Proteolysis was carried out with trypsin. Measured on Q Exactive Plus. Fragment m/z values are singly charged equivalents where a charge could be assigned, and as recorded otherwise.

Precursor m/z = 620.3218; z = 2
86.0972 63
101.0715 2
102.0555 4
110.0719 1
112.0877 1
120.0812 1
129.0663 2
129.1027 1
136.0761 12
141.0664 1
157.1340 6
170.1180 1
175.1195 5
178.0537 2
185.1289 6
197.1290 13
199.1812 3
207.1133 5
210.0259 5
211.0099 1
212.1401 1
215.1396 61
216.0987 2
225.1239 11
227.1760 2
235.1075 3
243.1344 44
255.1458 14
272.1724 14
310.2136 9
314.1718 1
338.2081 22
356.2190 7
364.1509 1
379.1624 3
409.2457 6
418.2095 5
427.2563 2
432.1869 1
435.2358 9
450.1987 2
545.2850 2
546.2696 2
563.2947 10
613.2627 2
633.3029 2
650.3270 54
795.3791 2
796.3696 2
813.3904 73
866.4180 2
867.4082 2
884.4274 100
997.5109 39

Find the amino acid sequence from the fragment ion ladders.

Precursor m/z 620.3218 at 2+ works out to 1238.629 Da neutral mass.

y-ion series, C-terminus onward, starting at 19.018 (water plus a proton):
y1 175.1195: +156.1017 = R
y2 272.1724: +97.0529 = P
y3 435.2358: +163.0634 = Y
y4 563.2947: +128.0589 = Q
y5 650.3270: +87.0323 = S
y6 813.3904: +163.0634 = Y
y7 884.4274: +71.0370 = A
y8 997.5109: +113.0835 = L/I
From: last y ion; to: whole peptide (MH+); difference: 242.13 = possibly E + L/I, or K + N

From a start of one proton (1.007), the b ions read from the N-terminal end:
b2 243.1344: +242.1271 = possibly E + L/I, or K + N
b3 356.2190: +113.0846 = L/I
b4 427.2563: +71.0373 = A

Result: {242.1271}LAYSQYPR, incomplete where a mass is shown. Any L could be I.

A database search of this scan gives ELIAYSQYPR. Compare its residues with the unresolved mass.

242.1271 = EL (calculated 242.127)
Peptide mass: 1238.630 Da (calculated).

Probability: 0.99
Peak labels:
86.0972: Imm-L/I
101.0715: Imm-Q
102.0555: a1
112.0877: Imm-R-NH3
136.0761: Imm-Y
157.1340: internal-IA-CO
175.1195: y1
185.1289: internal-IA
199.1812: internal-LI-CO
207.1133: internal-AY-CO
215.1396: a2
216.0987: internal-SQ
225.1239: b2-H2O
227.1760: internal-LI
235.1075: internal-AY
243.1344: b2
255.1458: y2-NH3
272.1724: y2
338.2081: b3-H2O
356.2190: b3
379.1624: internal-YSQ
409.2457: b4-H2O
418.2095: y3-NH3
427.2563: b4
435.2358: y3
450.1987: internal-AYSQ
545.2850: y4-H2O
546.2696: y4-NH3
563.2947: y4
633.3029: y5-NH3
650.3270: y5
795.3791: y6-H2O
796.3696: y6-NH3
813.3904: y6
866.4180: y7-H2O
867.4082: y7-NH3
884.4274: y7
997.5109: y8